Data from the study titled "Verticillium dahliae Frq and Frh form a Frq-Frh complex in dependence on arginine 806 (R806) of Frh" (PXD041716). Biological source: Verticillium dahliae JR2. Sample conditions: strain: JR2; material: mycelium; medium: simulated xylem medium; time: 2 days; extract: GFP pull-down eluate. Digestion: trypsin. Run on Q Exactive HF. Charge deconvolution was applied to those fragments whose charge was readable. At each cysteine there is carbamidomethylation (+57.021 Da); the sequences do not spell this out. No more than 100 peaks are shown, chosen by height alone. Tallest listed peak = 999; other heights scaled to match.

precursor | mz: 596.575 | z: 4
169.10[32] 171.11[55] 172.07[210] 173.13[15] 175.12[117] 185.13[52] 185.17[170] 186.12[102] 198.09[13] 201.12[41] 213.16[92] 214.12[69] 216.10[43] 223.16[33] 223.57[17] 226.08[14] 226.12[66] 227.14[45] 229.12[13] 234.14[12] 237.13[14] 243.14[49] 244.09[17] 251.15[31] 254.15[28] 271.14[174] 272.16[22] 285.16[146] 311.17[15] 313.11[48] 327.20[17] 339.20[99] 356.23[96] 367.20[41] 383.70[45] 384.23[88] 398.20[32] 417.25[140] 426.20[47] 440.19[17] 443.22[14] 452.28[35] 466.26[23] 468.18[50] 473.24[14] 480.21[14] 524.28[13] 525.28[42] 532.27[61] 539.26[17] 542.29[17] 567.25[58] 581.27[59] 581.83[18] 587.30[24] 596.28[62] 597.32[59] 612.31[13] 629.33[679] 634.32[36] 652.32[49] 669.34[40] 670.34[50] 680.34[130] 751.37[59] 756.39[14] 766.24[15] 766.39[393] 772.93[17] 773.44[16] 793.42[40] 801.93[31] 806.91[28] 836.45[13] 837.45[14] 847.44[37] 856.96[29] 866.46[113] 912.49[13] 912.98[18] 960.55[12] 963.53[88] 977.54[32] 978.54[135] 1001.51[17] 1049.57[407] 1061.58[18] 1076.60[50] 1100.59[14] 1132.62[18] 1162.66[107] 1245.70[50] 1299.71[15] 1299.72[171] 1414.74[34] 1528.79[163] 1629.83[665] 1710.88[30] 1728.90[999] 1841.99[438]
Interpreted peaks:
ion	m/z
y15	1728.90
y5	629.33
y14	1629.83
y16	1841.99
y9	1049.57
y6	766.39
internal GN	172.07
internal GNV	271.14
y11	1299.72
internal VI-28	185.17
y13	1528.79
internal LGN	285.16
y3	417.25
y8	978.54
y1	175.12
y10	1162.66
internal NV-28	186.12
internal VI	213.16
internal LGNV	384.23
internal NV	214.12
y4	532.27
internal LG	171.11
internal AL	185.13
internal TNDH	468.18
b5-17	426.20
y6^2	383.70
internal TN	216.10
internal VT	201.12
y7-18	847.44
y12	1414.74
internal HI-28	223.16
internal HI	251.15
y15-18	1710.88
b3-18	254.15
y14-17^2	806.91
y10^2	581.83
y16-17^2	912.98
internal NVI	327.20
b6	542.29
internal VT-28	173.13
b4-18	311.17
internal VH	237.13
b5	443.22
y13-17^2	756.39
b6-18	524.28
internal TN-18	198.09
y16-18^2	912.49
internal DI	229.12
Interpretation: SALGNVIVTNDHIALVHPDIER [0.98]
Molecular formula: C104H171N31O33 | Share of listed intensity explained: 76% | Bond coverage: 15 of 21 | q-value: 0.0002 | Protein: Eukaryotic translation initiation factor 6 (TIF6, A0A2J8C5M1) | Protein's organism: Verticillium dahliae | Precursor neutral mass: 2382.271 Da | Specificity: one end was not made by the enzyme